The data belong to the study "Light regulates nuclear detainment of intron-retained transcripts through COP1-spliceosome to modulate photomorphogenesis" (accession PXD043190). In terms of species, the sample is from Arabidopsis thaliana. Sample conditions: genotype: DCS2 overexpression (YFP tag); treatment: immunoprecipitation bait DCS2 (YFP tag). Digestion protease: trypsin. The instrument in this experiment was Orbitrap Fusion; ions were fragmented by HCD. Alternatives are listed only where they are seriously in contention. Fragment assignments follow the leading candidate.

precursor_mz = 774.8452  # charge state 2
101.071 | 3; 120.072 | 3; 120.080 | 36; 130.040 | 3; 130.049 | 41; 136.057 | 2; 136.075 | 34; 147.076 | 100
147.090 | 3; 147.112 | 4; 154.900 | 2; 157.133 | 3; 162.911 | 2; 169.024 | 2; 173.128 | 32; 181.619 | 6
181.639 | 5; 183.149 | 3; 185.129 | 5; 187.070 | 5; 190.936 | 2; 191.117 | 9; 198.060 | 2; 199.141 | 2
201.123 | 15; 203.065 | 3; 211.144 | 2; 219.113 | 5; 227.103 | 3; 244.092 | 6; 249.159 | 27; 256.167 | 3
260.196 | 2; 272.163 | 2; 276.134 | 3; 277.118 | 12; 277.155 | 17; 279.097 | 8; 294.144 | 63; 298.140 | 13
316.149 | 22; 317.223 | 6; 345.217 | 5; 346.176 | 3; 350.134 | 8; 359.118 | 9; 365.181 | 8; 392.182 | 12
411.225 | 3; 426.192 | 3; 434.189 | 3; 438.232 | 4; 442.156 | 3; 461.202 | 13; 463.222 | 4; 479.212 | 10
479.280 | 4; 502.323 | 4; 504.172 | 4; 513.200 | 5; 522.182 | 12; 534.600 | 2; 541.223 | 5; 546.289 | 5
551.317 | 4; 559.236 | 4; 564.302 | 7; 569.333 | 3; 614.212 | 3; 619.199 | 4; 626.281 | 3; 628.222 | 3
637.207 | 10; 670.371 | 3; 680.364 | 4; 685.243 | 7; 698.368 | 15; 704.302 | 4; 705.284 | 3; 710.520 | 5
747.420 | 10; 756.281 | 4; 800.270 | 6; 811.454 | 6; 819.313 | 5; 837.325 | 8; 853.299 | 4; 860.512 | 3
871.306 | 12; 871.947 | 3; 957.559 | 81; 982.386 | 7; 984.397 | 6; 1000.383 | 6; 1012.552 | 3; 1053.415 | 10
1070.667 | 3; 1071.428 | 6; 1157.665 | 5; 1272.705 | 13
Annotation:
101.071	Imm-Q
120.080	Imm-F
130.049	y1-17
136.075	Imm-Y
147.076	y1
157.133	internal-AI-28
173.128	a2
185.129	internal-AI
187.070	internal-DA
191.117	internal-AF-28
201.123	b2
219.113	internal-AF
244.092	internal-DAG
256.167	internal-AIA
276.134	y2-18
277.118	y2-17
279.097	internal-DY
294.144	y2
298.140	b3-18
316.149	b3
350.134	internal-DYA
359.118	internal-DAGD
365.181	y3
426.192	b5-18
442.156	internal-YDY
513.200	internal-YDYA
541.223	b6-18
559.236	b6
819.313	b8-18
837.325	b8
982.386	b9-18
1000.383	b9
1053.415	b10-18
1071.428	b10
Hits: {"SIDAGDYDYAIAFQ": 0.99}
Precursor error: -1.4 ppm
Matched intensity: 54%
Cleavages seen: 9 of 13
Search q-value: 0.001
From protein: Geranylgeranyl diphosphate reductase, chloroplastic (CHLP, Q9CA67)
Protein positions: 221-234
Organism: Arabidopsis thaliana
Precursor neutral mass: 1547.676 Da
Specificity: one end was not made by the enzyme
Residues the ladder does not order: S1-I2, A4-D6, Y7-D8